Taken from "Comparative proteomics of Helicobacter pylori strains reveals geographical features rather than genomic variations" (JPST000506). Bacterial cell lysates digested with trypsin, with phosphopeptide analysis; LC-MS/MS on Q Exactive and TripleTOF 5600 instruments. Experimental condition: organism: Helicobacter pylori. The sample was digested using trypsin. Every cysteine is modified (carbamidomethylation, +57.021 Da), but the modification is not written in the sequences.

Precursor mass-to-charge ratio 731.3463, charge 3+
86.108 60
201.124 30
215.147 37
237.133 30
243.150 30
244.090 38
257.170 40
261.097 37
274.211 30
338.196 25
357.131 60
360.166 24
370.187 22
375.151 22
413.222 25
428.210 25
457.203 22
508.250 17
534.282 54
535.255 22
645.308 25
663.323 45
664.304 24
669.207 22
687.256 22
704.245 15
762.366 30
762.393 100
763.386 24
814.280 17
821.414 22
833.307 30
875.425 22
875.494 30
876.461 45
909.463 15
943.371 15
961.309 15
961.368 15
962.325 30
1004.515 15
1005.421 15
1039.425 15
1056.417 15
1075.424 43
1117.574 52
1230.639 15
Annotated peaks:
534.28  y4
663.32  y5 +E
762.39  y6 +V
1004.52  y8 +EL
1117.57  y9 +L
244.09  b2 +QD
704.25  b6
961.37  b8 +QE
645.31  y5-H2O
357.13  b3-H2O
943.37  b8-H2O
1056.42  b9-H2O
Proposed peptides:
1. QDMVDDQELLELVEMEVR picked at isotope +1, probability 85%
Mods: none | Matched intensity: 32% | From protein: Elongation factor Tu (tuf, P56003) | Location: 138-155 | Species: Helicobacter pylori | Measured neutral mass: 2191.017 Da (M+1 peak) | Residues the ladder does not order: Q1-D2, M3-D6, Q7-E8, E11-L12, M15-R18